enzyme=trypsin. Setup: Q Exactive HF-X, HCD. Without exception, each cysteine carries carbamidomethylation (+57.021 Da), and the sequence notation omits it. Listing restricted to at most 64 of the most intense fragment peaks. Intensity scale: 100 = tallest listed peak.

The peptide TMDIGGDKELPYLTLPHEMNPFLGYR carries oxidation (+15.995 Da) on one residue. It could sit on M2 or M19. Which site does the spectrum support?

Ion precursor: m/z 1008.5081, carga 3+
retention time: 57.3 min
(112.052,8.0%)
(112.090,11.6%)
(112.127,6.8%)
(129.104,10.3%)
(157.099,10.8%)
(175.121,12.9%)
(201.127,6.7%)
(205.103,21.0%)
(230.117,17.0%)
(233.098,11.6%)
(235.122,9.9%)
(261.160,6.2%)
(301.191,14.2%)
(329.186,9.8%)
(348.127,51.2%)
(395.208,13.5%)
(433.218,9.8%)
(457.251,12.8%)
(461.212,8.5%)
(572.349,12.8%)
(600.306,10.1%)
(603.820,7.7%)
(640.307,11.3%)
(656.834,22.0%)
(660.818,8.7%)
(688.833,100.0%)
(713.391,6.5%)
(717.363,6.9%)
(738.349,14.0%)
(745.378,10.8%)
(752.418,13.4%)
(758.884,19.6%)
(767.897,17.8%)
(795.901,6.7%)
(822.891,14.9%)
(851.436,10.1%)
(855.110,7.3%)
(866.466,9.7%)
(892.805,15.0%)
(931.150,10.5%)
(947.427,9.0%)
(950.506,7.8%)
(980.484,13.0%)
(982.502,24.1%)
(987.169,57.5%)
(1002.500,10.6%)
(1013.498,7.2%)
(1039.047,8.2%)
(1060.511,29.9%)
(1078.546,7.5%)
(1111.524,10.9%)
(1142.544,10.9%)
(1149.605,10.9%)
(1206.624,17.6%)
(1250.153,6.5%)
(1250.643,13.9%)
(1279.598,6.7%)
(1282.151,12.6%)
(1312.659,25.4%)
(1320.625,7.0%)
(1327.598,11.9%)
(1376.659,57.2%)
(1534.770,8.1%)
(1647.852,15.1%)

With the modification on M19 there is a fit to b3 at 348.127, y11 2+ at 688.833 and y11 at 1376.659; with it on M2 there is not. site: M19 | peptide: TMDIGGDKELPYLTLPHEM(ox)NPFLGYR.

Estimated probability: 0.99
Ion assignments:
112.090  imm. R-NH3
175.121  y1
205.103  a2
233.098  b2
235.122  int PH
348.127  b3
395.208  y3
433.218  a4
461.212  b4
640.307  y10 2+
656.834  y11-CH4SO 2+
660.818  b12 2+
688.833  y11 2+
717.363  b13 2+
745.378  y12 2+
752.418  y6
758.884  b14-H2O 2+
795.901  y13 2+
866.466  y7
892.805  y23 3+
947.427  b9
950.506  y16-CH4SO 2+
982.502  y16 2+
987.169  prec-CH4SO 3+
1002.500  prec-H2O 3+
1013.498  y8
1039.047  y17 2+
1060.511  b10
1078.546  y9-CH4SO
1142.544  y9
1250.153  y22-CH4SO 2+
1279.598  y10
1282.151  y22 2+
1312.659  y11-CH4SO
1320.625  b12
1376.659  y11
1534.770  b14
1647.852  b15